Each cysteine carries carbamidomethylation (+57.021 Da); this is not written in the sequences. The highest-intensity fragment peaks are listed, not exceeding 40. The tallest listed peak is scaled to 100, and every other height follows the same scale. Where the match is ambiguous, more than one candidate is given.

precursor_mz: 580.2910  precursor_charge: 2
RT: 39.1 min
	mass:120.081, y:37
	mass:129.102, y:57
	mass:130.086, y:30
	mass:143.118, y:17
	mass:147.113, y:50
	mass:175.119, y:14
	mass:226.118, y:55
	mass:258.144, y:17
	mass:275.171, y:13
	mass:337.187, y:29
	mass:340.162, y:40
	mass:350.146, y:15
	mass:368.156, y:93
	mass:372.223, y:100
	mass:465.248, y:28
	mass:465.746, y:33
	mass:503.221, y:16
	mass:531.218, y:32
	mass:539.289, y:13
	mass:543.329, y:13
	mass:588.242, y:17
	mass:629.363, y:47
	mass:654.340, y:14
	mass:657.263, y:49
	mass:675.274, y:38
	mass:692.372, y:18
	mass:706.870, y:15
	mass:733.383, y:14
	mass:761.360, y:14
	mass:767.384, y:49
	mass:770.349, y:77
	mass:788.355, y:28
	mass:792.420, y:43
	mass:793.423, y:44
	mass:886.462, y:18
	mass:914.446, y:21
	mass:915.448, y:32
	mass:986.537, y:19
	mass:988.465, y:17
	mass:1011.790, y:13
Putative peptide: (fo)-TTHYGSLPQK
Estimated probability: 85%
Modified residues: formylation on the N-terminus | Theoretical neutral mass: 1158.5669 Da | Precursor mass error: +0.4 ppm | Explained intensity: 72% | Backbone bonds with an ion: 8 of 9 | Protein match: Myelin basic protein (Mbp, P04370) | Taxon: Mus musculus
Labelled peaks:
372.223,y3
368.156,b3
770.349,b7-H2O
129.102,y1-H2O
226.118,internal PQ
147.113,y1
657.263,b6-H2O
629.363,y6
793.423,y7 iso1
792.420,y7
340.162,a3
675.274,b6
465.746,y8^2 iso1
531.218,b4
130.086,y1-NH3
465.248,y8^2
788.355,b7
258.144,y2-NH3
588.242,b5
503.221,a4
350.146,b3-H2O
275.171,y2

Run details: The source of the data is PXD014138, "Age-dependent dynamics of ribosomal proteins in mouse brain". The sample was obtained from Mus musculus. Experimental condition: strain: CD-1 IGS. The enzyme used for digestion was trypsin. These spectra were measured on Orbitrap Fusion.